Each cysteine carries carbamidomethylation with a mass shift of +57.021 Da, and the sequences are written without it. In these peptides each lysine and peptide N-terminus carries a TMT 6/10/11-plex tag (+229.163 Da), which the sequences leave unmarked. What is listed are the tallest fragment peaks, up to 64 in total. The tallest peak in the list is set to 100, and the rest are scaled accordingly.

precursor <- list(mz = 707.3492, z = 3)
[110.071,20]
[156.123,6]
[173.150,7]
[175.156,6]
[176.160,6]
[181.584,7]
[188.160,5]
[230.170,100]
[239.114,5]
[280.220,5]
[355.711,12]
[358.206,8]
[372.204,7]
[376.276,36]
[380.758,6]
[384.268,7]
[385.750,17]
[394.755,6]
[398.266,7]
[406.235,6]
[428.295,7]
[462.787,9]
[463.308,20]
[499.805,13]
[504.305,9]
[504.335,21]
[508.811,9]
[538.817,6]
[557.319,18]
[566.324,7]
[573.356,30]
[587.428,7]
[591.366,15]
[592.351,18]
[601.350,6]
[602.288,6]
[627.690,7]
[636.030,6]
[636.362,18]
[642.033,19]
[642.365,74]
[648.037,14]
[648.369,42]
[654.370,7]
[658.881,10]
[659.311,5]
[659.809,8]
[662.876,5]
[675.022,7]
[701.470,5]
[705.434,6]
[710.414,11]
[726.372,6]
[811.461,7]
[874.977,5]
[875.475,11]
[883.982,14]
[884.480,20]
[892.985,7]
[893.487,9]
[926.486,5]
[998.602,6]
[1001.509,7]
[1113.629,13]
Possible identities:
* KNS(ph)IDDTHS(ph)QK [90%]
* KNS(ph)IDDT(ph)HSQK [5%]
Positional isomers that this scan does not fully resolve.
Molecular formula: C75[13C]12H147N20[15N]3O33P2 | Monoisotopic mass: 2119.0321 Da | Error: -3.0 ppm | Share of listed intensity explained: 39% | Protein: Protein phosphatase PPM6, putative (PF3D7_1309200, Q8IEM2) | Residues: 21-31 | Observed mass: 2119.026 Da | Residues the ladder does not order: S3-S9
Fragment annotation for the leading candidate:
[110.071,20] H immonium
[156.123,6] ?
[173.150,7] ?
[175.156,6] ?
[176.160,6] ?
[181.584,7] ?
[188.160,5] ?
[230.170,100] whole tag
[239.114,5] ?
[280.220,5] ?
[355.711,12] y4-98^2
[358.206,8] ?
[372.204,7] ?
[376.276,36] y1
[380.758,6] ?
[384.268,7] ?
[385.750,17] b3-98^2
[394.755,6] ?
[398.266,7] ?
[406.235,6] y5-98^2
[428.295,7] ?
[462.787,9] ?
[463.308,20] ?
[499.805,13] b5-98^2
[504.305,9] ?
[504.335,21] y2
[508.811,9] ?
[538.817,6] ?
[557.319,18] b6-98^2
[566.324,7] ?
[573.356,30] y3-98
[587.428,7] b1
[591.366,15] ?
[592.351,18] ?
[601.350,6] ?
[602.288,6] ?
[627.690,7] ?
[636.030,6] ?
[636.362,18] ?
[642.033,19] ?
[642.365,74] ?
[648.037,14] ?
[648.369,42] ?
[654.370,7] ?
[658.881,10] ?
[659.311,5] ?
[659.809,8] ?
[662.876,5] ?
[675.022,7] ?
[701.470,5] b2
[705.434,6] ?
[710.414,11] y4-98
[726.372,6] ?
[811.461,7] y5-98
[874.977,5] ?
[875.475,11] ?
[883.982,14] ?
[884.480,20] ?
[892.985,7] ?
[893.487,9] ?
[926.486,5] y6-98
[998.602,6] b5-98
[1001.509,7] ?
[1113.629,13] b6-98

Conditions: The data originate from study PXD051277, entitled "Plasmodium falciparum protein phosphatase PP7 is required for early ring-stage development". Species: Plasmodium falciparum 3D7. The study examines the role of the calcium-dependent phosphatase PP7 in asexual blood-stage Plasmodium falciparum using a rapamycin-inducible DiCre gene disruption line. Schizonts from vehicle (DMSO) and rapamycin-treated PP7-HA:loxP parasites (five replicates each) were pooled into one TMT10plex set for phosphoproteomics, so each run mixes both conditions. Conditions of this sample: strain: 3D7 DiCre PP7-HA:loxP; material: schizonts (saponin-lysed parasite pellet); medium: RPMI 1640 with Albumax II in human erythrocytes; extract: SMOAC phosphopeptide enrichment, basic reversed-phase fractionation; tmt channels: vehicle (DMSO) vs rapamycin-induced PP7 disruption, 5 each; fraction: fraction 4. The proteins underwent trypsin digestion. Fragmentation: HCD; instrument: Orbitrap Eclipse.